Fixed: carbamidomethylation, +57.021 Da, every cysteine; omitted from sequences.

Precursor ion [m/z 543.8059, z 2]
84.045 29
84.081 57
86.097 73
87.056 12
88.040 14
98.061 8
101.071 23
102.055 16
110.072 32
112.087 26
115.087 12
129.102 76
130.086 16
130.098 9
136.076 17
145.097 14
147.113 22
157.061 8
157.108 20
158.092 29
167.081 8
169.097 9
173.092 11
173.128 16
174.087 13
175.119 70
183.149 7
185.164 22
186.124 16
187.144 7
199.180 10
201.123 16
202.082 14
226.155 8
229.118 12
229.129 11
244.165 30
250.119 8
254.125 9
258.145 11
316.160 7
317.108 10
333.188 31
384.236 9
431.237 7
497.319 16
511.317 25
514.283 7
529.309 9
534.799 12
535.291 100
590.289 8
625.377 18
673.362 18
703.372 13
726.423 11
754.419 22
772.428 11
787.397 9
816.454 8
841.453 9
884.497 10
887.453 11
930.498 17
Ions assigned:
175.119  y1
333.188  y3
590.289  y5
703.372  y6
816.454  y7
930.498  y8
384.236  b3
497.319  b4
625.377  b5
754.419  b6
841.453  b7
157.108  y1-H2O
158.092  y1-NH3
229.129  y2-NH3
316.160  y3-NH3
254.125  b2-NH3
726.423  a6
534.799  precursor-H2O++
535.291  precursor-NH3++
84.045  imm(E-H2O)
86.097  imm(L/I)
87.056  imm(N)
101.071  imm(Q)
102.055  imm(E)
112.087  imm(R-NH3)
Candidate sequences:
1. RNILQESAR (99%)
Mods: none
Molecular formula: C44H79N17O15
Calculated monoisotopic mass: 1085.5942 Da
Mass error: +2.8 ppm
Cleavages seen: 8 of 8
Taxon: Sparus aurata
Neutral mass: 1085.597 Da
Order not fixed by the main ion series: none

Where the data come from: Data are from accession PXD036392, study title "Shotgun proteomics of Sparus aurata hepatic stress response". The sample material stems from Sparus aurata. Protease: trypsin. The instrument was Q Exactive.